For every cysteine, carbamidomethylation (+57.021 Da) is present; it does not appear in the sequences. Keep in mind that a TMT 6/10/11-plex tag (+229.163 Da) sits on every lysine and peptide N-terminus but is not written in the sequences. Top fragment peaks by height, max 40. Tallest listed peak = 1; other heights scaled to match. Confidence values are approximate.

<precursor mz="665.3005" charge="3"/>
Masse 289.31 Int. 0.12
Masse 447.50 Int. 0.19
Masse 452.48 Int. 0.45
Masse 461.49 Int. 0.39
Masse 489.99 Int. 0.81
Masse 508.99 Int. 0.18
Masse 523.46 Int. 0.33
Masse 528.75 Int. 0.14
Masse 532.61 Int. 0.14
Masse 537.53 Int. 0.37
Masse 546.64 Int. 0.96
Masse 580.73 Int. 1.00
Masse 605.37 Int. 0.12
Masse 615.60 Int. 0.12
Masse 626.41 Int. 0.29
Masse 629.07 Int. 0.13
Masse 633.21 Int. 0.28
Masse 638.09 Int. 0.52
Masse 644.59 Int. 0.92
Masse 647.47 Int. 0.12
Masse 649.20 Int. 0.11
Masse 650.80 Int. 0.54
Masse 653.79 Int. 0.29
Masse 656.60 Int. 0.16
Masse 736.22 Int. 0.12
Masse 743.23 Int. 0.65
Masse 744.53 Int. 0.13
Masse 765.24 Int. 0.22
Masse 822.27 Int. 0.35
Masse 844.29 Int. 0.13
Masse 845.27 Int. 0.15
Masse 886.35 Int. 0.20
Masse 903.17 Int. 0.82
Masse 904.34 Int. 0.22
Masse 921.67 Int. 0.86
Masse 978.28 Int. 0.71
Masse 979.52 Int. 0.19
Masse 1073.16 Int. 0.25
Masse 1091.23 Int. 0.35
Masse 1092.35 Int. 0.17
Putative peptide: NNFCGVGICYGSM(ox)NR (confidence 99%)
Modified residues: oxidation on M13 | Elemental formula: C79[13C]4H129N24[15N]O26S3 | Calculated monoisotopic mass: 1992.8807 Da | Precursor mass error: -0.5 ppm | Backbone bonds with an ion: 9 of 14 | Organism: Homo sapiens | Precursor neutral mass: 1992.880 Da
Fragment matches:
y2: 289.31
y7²⁺: 452.48
b7²⁺: 489.99
y8²⁺: 508.99
y9²⁺: 537.53
b8²⁺: 546.64
b3: 605.37
y11²⁺: 615.60
b9²⁺: 626.41
b11²⁺: 736.22
y6: 743.23
b4: 765.24
b5: 822.27
b13-H2O²⁺: 844.29
y7: 903.17
b7: 978.28
y9: 1073.16

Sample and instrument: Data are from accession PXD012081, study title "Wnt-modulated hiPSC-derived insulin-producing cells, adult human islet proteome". The biological source of the sample is Homo sapiens. The sample: run type: fraction series; material: hiPSC-derived pancreatic endocrine cells and adult pancreatic islets (mixed in TMT pool); extract: basic pH reversed-phase peptide fraction. Cleavage enzyme: trypsin. How were the spectra acquired? On Orbitrap Fusion, using CID. Low-resolution MS/MS; allow 0.5 m/z on fragment masses.